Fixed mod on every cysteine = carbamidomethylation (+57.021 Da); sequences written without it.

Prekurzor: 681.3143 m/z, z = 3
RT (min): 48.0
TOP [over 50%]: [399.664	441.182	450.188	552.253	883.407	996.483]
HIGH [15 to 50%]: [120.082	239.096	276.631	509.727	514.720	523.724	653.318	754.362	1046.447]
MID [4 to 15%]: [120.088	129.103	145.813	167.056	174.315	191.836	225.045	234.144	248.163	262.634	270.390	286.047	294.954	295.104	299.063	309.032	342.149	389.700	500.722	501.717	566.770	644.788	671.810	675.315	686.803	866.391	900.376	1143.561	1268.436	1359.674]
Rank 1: REEHMDTFIETFEETK
Confidence: high
Chemical formula: C88H132N22O32S
Calculated mass: 2040.9099 Da
Precursor mass error: +5.5 ppm
Matched intensity: 76%
Cleavages seen: 9 of 15
Organism: Homo sapiens
Annotation: b(6)++ at 399.664, b(7)-H2O++ at 441.182, b(7)++ at 450.188, y(7) at 883.407, b(4) at 552.253, y(8) at 996.483, immonium F at 120.082, y(6) at 754.362, b(8)-H2O++ at 514.720, b(8)++ at 523.724, b(8) at 1046.447, b(4)++ at 276.631, y(5) at 653.318, b(10)++ at 644.788, y(9) at 1143.561, b(11)-NH3++ at 686.803, y(2) at 248.163, y(11)-NH3++ at 671.810, y(7)-NH3 at 866.391, parent-H2O+++ at 675.315, b(5)++ at 342.149, y(1)-H2O at 129.103

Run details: This sample is of Homo sapiens origin. Proteins were subjected to digestion with trypsin. Fragmentation = HCD.